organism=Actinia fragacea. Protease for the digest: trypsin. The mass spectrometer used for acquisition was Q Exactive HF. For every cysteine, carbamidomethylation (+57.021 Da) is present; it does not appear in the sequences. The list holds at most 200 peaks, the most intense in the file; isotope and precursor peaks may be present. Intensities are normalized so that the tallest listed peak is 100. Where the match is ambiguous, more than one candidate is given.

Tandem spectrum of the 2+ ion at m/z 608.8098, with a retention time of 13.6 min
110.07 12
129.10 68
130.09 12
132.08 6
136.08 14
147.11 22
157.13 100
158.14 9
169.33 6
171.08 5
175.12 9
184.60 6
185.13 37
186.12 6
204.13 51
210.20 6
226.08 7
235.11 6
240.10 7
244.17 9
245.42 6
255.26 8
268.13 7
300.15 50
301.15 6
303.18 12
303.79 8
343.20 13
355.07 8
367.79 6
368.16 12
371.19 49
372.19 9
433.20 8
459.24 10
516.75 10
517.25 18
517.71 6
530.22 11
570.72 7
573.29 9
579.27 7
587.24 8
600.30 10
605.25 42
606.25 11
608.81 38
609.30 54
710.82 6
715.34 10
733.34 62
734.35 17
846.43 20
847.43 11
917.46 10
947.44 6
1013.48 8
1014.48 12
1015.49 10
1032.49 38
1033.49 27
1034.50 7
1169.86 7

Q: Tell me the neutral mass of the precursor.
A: From (m/z − 1.00728) × 2 we get 1215.605 Da.

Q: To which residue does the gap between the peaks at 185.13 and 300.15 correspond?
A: They sit 115.02 apart, and that matches aspartate (D) (residue mass 115.03).

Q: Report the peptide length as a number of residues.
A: The peptide has 12 residues.

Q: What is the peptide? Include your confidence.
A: AIDAIKGDNDGK
Assignment confidence: 99%
Next best: nothing close

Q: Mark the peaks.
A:
129.10	y1-H2O
130.09	y1-NH3
147.11	y1
157.13	a2
158.14	a2 isotope
185.13	b2
186.12	y2-H2O
204.13	y2
300.15	b3
301.15	y3-H2O
343.20	a4
371.19	b4
372.19	b4 isotope
433.20	y4
459.24	y9++
516.75	y10++
530.22	y5-H2O
573.29	y11++
587.24	y6-H2O
600.30	parent-NH3++
605.25	y6
606.25	y6 isotope
608.81	parent++
715.34	y7-H2O
733.34	y7
734.35	y7 isotope
846.43	y8
847.43	y8 isotope
917.46	y9
1013.48	b10
1014.48	y10-H2O
1015.49	y10-H2O isotope
1032.49	y10
1033.49	y10 isotope
1034.50	y10 2nd isotope